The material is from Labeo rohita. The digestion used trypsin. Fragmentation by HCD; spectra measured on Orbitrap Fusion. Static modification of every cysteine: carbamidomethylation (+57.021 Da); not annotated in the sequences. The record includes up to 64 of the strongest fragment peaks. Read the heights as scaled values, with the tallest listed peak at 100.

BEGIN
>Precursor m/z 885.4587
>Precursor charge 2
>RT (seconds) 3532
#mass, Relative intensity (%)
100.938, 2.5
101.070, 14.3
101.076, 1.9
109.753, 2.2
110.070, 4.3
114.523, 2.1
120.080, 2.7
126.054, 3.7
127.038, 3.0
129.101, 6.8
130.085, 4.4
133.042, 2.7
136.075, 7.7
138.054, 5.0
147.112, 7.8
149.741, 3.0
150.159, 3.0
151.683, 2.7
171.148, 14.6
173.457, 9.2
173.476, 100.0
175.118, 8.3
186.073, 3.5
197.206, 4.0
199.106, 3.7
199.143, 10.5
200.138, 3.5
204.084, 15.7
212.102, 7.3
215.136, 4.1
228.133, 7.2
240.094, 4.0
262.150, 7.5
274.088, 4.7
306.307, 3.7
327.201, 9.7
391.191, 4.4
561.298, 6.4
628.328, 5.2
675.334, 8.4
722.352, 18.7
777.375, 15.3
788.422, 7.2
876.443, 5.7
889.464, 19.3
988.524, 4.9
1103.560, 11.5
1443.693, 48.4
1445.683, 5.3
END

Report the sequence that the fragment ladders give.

Precursor record: m/z 885.4587 | charge 2+ | neutral mass 1768.903 Da.

Beginning at water plus a proton (19.018), read the y ions from the C-terminus:
y1 175.118: +156.100 = R
y2 262.150: +87.032 = S
y3 391.191: +129.041 = E
y5 561.298: +170.107 = a gap that fits A + V, or G + L/I (order open)
y6 675.334: +114.036 = N
y7 788.422: +113.088 = L/I
y8 889.464: +101.042 = T
y9 988.524: +99.060 = V
y10 1103.560: +115.036 = D
y? 1443.693: +340.133 = unidentified residues
End of the y ladder to MH+: 326.22 = unidentified residues

The b ladder begins at 1.007 (a proton) and is read from the N-terminus:
b2 199.143: +198.136 = maybe V + V
b3 327.201: +128.058 = Q

Sequence with mass gaps: <gap 198.136>Q<gap 340.133>DVTLN<gap 170.107>ESR. Any L could be I.

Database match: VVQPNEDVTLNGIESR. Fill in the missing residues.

198.136: VV, 198.137 by calculation
340.133: PNE, 340.138 by calculation
170.107: GI, 170.106 by calculation
The whole peptide comes to 1768.896 Da, against 1768.903 measured.

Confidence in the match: firm, 99%
Fragment assignments: {"101.070": "imm. Q", "171.148": "a2", "175.118": "y1", "199.143": "b2", "200.138": "internal VQ-28", "212.102": "internal PN", "215.136": "internal TL", "228.133": "internal VQ", "262.150": "y2", "327.201": "b3", "391.191": "y3", "561.298": "y5", "675.334": "y6", "722.352": "y13^2", "777.375": "y14-18^2", "788.422": "y7", "876.443": "parent-18^2", "889.464": "y8", "988.524": "y9", "1103.560": "y10", "1443.693": "y13"}